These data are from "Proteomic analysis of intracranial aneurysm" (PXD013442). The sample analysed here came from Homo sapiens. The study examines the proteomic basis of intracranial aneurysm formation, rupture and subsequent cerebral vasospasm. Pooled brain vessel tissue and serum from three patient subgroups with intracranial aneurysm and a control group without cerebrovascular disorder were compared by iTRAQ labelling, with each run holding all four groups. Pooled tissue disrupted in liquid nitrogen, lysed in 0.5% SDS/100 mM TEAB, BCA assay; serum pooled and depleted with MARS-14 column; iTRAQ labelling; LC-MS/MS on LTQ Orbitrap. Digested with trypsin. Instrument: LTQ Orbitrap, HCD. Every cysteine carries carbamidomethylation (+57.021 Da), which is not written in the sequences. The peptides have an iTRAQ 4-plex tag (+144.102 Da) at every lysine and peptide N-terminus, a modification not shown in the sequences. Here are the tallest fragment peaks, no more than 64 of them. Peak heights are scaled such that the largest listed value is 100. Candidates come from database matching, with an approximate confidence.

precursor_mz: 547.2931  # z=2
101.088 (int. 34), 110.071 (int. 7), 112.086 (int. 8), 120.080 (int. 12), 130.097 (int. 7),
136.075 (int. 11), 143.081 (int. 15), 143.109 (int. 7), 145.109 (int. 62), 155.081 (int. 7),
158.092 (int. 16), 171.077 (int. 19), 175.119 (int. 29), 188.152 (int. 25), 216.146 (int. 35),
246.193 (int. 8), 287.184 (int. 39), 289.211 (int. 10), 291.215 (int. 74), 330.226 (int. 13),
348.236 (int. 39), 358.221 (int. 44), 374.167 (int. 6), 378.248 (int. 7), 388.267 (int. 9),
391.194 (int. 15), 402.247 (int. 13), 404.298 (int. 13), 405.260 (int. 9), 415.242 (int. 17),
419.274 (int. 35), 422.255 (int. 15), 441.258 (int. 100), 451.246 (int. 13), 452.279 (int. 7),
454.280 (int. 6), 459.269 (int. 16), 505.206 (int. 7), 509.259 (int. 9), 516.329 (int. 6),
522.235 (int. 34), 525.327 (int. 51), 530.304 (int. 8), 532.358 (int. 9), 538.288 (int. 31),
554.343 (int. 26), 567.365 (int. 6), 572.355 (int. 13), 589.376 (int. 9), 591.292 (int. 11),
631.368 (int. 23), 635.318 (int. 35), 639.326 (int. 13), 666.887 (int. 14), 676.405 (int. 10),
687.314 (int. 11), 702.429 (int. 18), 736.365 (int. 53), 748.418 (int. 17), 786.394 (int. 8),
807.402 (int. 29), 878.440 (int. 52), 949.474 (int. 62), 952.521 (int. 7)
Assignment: AAATLMSER 0.99
Modifications: only the fixed ones | Precursor error: -0.3 ppm | Matched intensity: 51% | Bonds covered: 7 of 8 | Protein match: Band 3 anion transport protein (SLC4A1, P02730) | Protein positions: 284-292 | Precursor neutral mass: 1092.572 Da
Peak assignments:
| m/z | ion |
|---|---|
| 441.26 | b4-18 |
| 145.11 | tag ion |
| 736.37 | y6 |
| 878.44 | y8 |
| 358.22 | b3 |
| 287.18 | b2 |
| 635.32 | y5 |
| 216.15 | b1 |
| 522.24 | y4 |
| 538.29 | precursor-18^2 |
| 807.40 | y7 |
| 175.12 | y1 |
| 554.34 | b5-18 |
| 188.15 | a1 |
| 459.27 | b4 |
| 158.09 | y1-17 |
| 143.08 | internal-AA |
| 391.19 | y3 |
| 330.23 | a3 |
| 572.36 | b5 |
| 112.09 | imm R-17 |
| 505.21 | y4-17 |
| 374.17 | y3-17 |